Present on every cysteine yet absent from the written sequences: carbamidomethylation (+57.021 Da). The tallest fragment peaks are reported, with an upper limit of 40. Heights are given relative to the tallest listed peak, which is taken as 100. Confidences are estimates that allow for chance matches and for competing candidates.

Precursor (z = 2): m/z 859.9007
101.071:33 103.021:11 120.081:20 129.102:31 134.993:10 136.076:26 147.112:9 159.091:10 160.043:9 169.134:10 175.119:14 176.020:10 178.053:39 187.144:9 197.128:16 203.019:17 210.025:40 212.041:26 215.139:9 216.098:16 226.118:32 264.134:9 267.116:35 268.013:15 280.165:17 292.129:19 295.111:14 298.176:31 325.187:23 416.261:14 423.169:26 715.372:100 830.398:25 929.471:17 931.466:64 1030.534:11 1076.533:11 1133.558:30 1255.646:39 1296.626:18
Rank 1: MYQYGFVDPSDLQR
Certainty: almost certain, 99%
Close rivals: -
Molecular formula: C77H111N19O24S; Error: +5.7 ppm; Source protein: Glutamine rich 2 (Qrich2, A0A140LIY9); Location: 1245-1258; Organism: Mus musculus; Precursor neutral mass: 1717.787 Da; Residues the ladder does not order: M1-Y2, P9-D11, L12-Q13
Ion assignments: y6 = 715.372; a2 = 267.116; imm. Q = 101.071; y10 = 1133.558; b3 = 423.169; imm. Y = 136.076; y7 = 830.398; imm. F = 120.081; y11 = 1296.626; y8 = 929.471; y3 = 416.261; y1 = 175.119; b2 = 295.111; y9 = 1076.533

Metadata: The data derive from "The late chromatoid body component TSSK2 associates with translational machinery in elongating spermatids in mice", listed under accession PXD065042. The specimen is from Mus musculus. Sample details: strain: C57BL/6; material: testis lysate; treatment: anti-TSSK2 immunoprecipitation; extract: co-immunoprecipitation on Protein G beads. Cleavage enzyme: trypsin. MS instrument: Q Exactive HF | fragmentation: HCD.